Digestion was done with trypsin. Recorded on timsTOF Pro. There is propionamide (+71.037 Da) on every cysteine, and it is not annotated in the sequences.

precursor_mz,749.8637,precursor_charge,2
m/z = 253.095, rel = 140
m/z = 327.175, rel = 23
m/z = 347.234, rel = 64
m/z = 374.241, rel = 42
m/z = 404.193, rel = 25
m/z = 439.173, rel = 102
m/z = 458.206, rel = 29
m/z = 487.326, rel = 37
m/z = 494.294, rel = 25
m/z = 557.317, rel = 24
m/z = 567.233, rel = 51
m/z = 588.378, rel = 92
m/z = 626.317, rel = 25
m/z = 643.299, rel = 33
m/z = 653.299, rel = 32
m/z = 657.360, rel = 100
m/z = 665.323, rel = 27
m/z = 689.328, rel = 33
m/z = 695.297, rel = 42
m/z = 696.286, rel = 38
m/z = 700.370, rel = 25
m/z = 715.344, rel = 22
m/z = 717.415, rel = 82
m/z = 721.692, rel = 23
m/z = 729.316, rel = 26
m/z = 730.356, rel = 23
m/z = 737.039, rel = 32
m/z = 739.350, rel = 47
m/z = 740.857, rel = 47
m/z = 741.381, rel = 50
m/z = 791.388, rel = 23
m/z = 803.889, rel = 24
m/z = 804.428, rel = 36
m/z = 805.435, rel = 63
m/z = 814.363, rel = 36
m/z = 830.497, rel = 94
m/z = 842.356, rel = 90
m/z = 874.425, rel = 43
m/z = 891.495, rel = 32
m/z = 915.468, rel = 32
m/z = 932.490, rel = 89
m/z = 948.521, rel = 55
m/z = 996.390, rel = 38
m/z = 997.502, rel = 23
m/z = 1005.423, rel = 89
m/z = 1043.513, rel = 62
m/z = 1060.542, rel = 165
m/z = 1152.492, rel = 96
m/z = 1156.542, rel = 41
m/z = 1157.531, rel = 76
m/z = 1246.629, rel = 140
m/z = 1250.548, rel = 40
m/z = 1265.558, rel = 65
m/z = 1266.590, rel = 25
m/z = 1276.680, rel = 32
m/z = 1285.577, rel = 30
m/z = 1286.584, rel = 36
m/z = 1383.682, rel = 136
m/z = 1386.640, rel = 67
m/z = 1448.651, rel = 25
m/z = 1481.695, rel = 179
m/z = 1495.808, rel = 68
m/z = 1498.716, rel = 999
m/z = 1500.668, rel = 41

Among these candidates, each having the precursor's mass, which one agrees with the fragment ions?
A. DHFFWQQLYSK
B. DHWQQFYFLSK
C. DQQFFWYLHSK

B = DHWQQFYFLSK. Match counts for b and y ions: 4 for A, 16 for B and 2 for C.

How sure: 0.99
Peak labels:
| m/z | ion |
|---|---|
| 347.234 | y3 |
| 494.294 | y4 |
| 657.360 | y5 |
| 804.428 | y6 |
| 932.490 | y7 |
| 1060.542 | y8 |
| 1246.629 | y9 |
| 1383.682 | y10 |
| 253.095 | b2 |
| 439.173 | b3 |
| 567.233 | b4 |
| 695.297 | b5 |
| 842.356 | b6 |
| 1005.423 | b7 |
| 1152.492 | b8 |
| 1265.558 | b9 |
| 915.468 | y7-17 |
| 1043.513 | y8-17 |
| 814.363 | a6 |
| 740.857 | precursor-18^2+ |
| 1498.716 | precursor |
| 404.193 | int. QQF |
| 458.206 | int. FYF |